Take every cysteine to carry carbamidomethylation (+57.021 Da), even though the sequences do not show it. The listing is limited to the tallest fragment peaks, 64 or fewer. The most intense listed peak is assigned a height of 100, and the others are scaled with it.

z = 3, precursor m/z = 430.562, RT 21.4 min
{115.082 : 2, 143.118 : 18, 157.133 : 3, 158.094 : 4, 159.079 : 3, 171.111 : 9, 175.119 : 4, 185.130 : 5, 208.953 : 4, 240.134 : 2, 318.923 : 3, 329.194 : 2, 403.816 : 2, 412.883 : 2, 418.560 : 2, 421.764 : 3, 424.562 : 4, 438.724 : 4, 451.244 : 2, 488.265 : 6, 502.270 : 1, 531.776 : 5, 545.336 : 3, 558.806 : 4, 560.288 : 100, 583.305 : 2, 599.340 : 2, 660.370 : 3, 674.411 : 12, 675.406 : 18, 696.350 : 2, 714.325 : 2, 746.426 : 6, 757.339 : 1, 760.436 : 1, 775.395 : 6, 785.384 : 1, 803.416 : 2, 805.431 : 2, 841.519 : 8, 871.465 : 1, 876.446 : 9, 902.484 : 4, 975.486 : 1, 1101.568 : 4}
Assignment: GLGSVTDDEIKR
Match probability: 99%
Matched intensity: 63%; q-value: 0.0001; Source protein: Polcalcin Bet v like (CEY00_Acc00492, A0A2R6S170); Residues: 38-49; Organism: Actinidia chinensis; Measured neutral mass: 1288.664 Da; Residues whose order the peaks leave open: G1-L2, E9-K11
Assigned peaks:
560.288  y10^2+
143.118  a2
171.111  b2
876.446  y7
488.265  y8^2+
775.395  y6
531.776  y9^2+
175.119  y1
438.724  y7^2+
1101.568  y10-18
158.094  y1-17
424.562  p-18^3+
545.336  y4
660.370  y5

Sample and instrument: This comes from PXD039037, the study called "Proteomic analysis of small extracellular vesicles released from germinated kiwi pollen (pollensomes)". The sample was taken from Actinidia chinensis. Sample conditions: material: extracellular vesicles from pollen; treatment: germinated pollen; medium: germination medium (10% sucrose, boric acid, calcium nitrate). Proteolysis: trypsin. Mass spectrometer: TripleTOF 6600.